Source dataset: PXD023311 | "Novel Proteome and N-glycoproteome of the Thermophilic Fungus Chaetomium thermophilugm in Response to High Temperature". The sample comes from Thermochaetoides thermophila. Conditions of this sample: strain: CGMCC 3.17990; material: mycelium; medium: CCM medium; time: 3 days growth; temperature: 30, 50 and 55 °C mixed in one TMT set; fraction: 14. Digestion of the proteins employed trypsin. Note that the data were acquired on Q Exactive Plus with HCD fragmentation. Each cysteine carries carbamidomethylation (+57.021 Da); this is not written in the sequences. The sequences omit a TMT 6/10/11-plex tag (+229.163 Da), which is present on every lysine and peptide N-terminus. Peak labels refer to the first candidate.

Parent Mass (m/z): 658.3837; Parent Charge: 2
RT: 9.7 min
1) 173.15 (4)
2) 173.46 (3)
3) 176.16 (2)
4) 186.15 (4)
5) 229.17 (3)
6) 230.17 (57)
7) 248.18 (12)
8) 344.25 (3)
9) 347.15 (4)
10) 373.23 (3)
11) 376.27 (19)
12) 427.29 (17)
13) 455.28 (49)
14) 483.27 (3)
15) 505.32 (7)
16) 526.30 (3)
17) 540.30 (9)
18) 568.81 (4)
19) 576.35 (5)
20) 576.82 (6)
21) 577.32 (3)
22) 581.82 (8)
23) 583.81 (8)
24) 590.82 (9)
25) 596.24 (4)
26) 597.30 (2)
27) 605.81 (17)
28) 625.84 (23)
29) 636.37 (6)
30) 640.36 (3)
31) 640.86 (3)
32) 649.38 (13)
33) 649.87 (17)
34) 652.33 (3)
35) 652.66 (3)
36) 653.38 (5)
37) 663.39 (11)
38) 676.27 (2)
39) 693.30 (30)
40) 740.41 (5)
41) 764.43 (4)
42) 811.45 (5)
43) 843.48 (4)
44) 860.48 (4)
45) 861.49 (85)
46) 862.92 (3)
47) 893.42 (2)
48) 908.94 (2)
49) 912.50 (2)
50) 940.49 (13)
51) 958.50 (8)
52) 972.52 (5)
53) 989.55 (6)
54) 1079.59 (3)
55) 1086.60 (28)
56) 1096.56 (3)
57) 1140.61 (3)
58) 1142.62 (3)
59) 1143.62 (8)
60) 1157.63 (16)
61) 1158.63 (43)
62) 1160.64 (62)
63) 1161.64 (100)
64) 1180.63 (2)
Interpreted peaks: 376.27 = y1 +K, 505.32 = y2 +E, 576.35 = y3 +A, 663.39 = y4 +S, 764.43 = y5 +T, 861.49 = y6 +P, 989.55 = y7 +Q, 455.28 = b2 +PQ, 653.38 = b4 +PT, 740.41 = b5 +S, 811.45 = b6 +A, 940.49 = b7 +E, 843.48 = y6-18, 972.52 = y7-17, 427.29 = a2, 912.50 = a7, 649.38 = p-18^2+, 649.87 = p-17^2+, 230.17 = cleaved tag
Sequence: PQPTSAEK (near certain)
Modified residues: only the fixed ones; Elemental formula: C52[13C]8H100N12[15N]2O18; Monoisotopic mass: 1314.7549 Da; Backbone bonds with an ion: 7 of 7; Protein: Mitochondrial import inner membrane translocase subunit (CTHT_0073580, G0SHW2); Location: 7-14; Organism: Chaetomium thermophilum; Measured neutral mass: 1314.753 Da